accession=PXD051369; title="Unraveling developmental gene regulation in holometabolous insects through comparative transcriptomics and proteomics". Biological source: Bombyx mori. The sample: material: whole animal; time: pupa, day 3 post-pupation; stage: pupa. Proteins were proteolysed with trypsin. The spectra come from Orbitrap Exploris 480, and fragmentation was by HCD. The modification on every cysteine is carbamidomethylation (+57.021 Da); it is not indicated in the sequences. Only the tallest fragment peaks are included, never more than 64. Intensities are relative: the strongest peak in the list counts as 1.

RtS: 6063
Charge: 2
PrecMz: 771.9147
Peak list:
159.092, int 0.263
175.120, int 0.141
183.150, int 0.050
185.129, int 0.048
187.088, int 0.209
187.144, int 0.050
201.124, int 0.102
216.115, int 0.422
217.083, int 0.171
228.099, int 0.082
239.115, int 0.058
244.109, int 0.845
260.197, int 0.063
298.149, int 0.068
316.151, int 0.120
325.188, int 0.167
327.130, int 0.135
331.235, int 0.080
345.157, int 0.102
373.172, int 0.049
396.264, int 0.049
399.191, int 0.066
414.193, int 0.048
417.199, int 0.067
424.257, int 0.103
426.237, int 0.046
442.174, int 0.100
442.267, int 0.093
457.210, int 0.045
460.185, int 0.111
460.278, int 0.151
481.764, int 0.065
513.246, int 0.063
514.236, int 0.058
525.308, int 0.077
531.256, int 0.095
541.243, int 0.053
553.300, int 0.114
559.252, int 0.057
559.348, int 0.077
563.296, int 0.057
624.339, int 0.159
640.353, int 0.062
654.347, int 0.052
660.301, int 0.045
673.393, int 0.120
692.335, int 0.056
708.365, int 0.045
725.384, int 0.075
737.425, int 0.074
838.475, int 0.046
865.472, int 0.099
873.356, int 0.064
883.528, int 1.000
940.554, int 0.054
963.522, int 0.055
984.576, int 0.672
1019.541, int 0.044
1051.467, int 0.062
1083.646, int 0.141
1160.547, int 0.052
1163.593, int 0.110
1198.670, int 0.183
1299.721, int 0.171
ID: GWTDVTPLNVEALK - 0.99
PTMs: none; Elemental formula: C70H111N17O22; Calculated mass: 1541.8090 Da; Precursor error: +3.8 ppm; Matched intensity: 72%; Measured neutral mass: 1541.815 Da; Order not shown by the fragments: G1-W2, P7-L8, L13-K14
Ion assignments: 159.092 -> W immonium, 185.129 -> AL internal, 201.124 -> VT internal, 216.115 -> a2, 217.083 -> TD internal, 244.109 -> b2, 260.197 -> y2, 316.151 -> TDV internal, 325.188 -> PLN internal, 331.235 -> y3, 345.157 -> b3, 417.199 -> TDVT internal, 424.257 -> PLNV internal, 426.237 -> TPLN internal, 442.174 -> b4-H2O, 442.267 -> y8²⁺, 460.185 -> b4, 460.278 -> y4, 531.256 -> a5, 541.243 -> b5-H2O, 553.300 -> PLNVE internal, 559.252 -> b5, 559.348 -> y5, 624.339 -> PLNVEA internal, 660.301 -> b6, 673.393 -> y6, 883.528 -> y8, 984.576 -> y9, 1083.646 -> y10, 1198.670 -> y11, 1299.721 -> y12